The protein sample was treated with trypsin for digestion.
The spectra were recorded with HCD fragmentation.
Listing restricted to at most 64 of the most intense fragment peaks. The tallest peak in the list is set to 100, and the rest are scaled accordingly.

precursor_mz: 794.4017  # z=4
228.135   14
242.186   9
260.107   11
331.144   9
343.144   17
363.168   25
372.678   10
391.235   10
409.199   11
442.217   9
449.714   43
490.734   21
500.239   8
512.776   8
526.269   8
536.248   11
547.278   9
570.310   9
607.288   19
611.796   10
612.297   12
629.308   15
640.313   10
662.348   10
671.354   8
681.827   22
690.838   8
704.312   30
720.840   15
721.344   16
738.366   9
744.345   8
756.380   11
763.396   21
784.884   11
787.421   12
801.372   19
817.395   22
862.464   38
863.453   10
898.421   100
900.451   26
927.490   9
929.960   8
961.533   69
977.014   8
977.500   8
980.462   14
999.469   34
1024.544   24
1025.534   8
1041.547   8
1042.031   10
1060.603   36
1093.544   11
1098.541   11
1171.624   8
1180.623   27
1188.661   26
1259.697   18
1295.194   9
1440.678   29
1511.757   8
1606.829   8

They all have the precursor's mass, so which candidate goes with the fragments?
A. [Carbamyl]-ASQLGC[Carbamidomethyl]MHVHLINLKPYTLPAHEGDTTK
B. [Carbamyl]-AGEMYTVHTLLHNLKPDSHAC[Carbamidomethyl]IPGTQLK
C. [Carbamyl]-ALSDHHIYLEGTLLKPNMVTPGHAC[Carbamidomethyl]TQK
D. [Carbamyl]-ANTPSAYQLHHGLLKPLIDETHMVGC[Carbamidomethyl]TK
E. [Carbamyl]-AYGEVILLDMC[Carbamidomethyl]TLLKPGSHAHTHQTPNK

Answer: C
The b and y ion matches total 1 for A, 0 for B, 26 for C, 1 for D and 2 for E.

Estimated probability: 99%
What each peak is: y8 = 898.421, y8 2+ = 449.714, y9 = 999.469, b6 = 704.312, y13 = 1440.678, b7 = 817.395, b12-H2O 2+ = 681.827, b8 2+ = 490.734, y5 = 607.288, y7 = 801.372, internal PNM = 343.144, y13 2+ iso1 = 721.344, y13 2+ = 720.840, b2 = 228.135, b8 = 980.462, b10 2+ iso1 = 612.297, y4 = 536.248, y10 = 1098.541, b7 2+ = 409.199, y14 2+ = 784.884, b9 = 1093.544, y6 2+ = 372.678, b10 2+ = 611.796, b11 2+ = 640.313, b13-H2O 2+ = 738.366, internal LK = 242.186, b9 2+ = 547.278, y6 = 744.345, b14 = 1606.829, y18 2+ = 977.014, y9 2+ = 500.239, b12 2+ = 690.838